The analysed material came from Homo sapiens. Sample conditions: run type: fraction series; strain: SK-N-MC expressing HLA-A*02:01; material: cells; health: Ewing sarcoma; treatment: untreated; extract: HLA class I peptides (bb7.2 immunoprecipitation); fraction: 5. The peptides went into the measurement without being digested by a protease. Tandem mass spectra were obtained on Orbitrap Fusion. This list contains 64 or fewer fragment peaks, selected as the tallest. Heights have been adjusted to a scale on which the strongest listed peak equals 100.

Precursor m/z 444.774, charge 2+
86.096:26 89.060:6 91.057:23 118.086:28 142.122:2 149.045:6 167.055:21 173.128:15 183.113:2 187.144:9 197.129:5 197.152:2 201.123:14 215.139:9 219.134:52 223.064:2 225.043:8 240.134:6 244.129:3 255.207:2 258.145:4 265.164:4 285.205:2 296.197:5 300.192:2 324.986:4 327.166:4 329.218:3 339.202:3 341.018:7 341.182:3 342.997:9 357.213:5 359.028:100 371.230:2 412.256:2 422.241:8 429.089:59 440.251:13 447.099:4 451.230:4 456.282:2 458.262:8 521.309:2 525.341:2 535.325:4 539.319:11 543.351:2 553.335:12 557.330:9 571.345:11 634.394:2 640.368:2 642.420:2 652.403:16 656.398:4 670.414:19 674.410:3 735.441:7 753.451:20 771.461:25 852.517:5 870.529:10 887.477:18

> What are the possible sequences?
{"ITVGSLVTV": "98%"}

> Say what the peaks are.
118.09 y1, 219.13 y2, 674.41 y7, 215.14 b2, 371.23 b4, 458.26 b5, 571.35 b6, 670.41 b7, 771.46 b8, 201.12 y2-H2O, 300.19 y3-H2O, 557.33 y6-H2O, 656.40 y7-H2O, 197.13 b2-H2O, 296.20 b3-H2O, 440.25 b5-H2O, 553.34 b6-H2O, 652.40 b7-H2O, 753.45 b8-H2O, 187.14 a2, 543.35 a6, 642.42 a7, 240.13 int TVG-H2O, 244.13 int VGS, 258.15 int TVG, 357.21 int VGSL, 86.10 immonium L/I